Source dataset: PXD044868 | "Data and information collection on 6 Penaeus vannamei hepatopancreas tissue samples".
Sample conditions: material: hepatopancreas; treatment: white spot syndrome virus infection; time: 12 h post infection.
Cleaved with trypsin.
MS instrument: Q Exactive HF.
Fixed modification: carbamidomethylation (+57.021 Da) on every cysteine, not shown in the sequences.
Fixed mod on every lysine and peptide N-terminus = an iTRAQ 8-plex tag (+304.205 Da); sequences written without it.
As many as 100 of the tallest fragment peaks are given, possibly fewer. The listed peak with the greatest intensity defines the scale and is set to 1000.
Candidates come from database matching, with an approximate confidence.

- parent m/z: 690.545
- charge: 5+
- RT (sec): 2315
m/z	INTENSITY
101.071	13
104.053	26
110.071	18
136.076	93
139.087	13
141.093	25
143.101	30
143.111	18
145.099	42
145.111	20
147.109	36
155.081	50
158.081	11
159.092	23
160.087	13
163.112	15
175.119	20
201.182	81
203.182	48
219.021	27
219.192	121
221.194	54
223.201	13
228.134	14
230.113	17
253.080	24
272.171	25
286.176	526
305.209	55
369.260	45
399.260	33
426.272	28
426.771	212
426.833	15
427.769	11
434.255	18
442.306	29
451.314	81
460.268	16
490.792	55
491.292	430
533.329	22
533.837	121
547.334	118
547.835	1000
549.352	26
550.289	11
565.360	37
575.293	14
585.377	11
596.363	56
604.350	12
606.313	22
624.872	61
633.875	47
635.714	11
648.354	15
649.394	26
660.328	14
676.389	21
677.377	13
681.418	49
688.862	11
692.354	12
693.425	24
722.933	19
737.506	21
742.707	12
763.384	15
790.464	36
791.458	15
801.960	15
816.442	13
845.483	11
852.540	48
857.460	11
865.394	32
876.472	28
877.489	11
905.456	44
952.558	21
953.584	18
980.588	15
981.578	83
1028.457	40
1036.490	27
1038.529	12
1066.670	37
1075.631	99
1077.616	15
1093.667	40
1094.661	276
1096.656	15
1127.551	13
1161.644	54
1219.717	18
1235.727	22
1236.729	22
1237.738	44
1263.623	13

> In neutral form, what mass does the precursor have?
In daltons, 3447.689, from (m/z − 1.00728) × 5.

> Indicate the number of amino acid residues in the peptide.
Peptide length = 22 residues.

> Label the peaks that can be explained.
101.071: Q immonium, 136.076: Y immonium, 159.092: W immonium, 305.209: tag ion, 442.306: y2++, 451.314: y1+, 491.292: b1+, 549.352: y4++, 606.313: b2+, 649.394: y6++, 722.933: y7++, 801.960: y9++, 845.483: y10++, 865.394: b5+, 1028.457: b6+, 1038.529: y13-NH3++, 1127.551: b7+

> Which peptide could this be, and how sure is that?
WDSN[Deamidated]GYVTQCDQSGTFEADVKK 95%